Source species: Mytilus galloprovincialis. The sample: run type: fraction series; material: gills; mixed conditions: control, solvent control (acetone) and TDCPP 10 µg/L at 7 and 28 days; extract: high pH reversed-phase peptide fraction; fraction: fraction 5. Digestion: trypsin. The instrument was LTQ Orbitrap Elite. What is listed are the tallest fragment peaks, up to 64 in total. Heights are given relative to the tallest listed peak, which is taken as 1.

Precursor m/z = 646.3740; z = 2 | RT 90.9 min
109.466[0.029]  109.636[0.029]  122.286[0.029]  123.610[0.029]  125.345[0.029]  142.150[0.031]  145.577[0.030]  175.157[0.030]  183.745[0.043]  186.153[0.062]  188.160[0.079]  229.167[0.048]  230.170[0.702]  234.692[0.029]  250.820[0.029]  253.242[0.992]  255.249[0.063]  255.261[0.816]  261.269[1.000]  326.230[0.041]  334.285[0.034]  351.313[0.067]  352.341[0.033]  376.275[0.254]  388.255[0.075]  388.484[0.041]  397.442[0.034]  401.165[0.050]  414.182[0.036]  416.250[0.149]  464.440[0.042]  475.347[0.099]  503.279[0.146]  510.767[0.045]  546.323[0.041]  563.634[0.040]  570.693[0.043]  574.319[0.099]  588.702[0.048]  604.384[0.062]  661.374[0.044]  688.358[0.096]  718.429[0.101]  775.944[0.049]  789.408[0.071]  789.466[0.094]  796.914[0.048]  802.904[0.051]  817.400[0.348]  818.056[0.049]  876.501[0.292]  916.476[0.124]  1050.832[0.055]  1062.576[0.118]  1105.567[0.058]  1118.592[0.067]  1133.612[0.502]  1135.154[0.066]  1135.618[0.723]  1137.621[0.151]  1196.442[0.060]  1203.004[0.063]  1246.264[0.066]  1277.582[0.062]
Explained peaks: 230.170 = whole tag, 376.275 = y1, 388.255 = a1, 416.250 = b1, 475.347 = y2, 503.279 = b2, 546.323 = a3, 574.319 = b3, 604.384 = y3, 688.358 = b4, 718.429 = y4, 789.408 = a5, 789.466 = y5, 817.400 = b5, 876.501 = y6, 916.476 = b6
Interpretation: [TMT6plex]-WSANEVK[TMT6plex]
Est. probability: 0.99
Other candidates: none close
Modified residues: a TMT 6/10/11-plex tag on the N-terminus and a TMT 6/10/11-plex tag on K7 | Molecular formula: C53[13C]8H96N12[15N]2O16 | Monoisotopic mass: 1290.7338 Da | Intensity explained: 31% | From protein: phosphoglycerate mutase (2,3-diphosphoglycerate-dependent) (MGAL_10B040287, A0A8B6FA55) | Order not shown by the fragments: none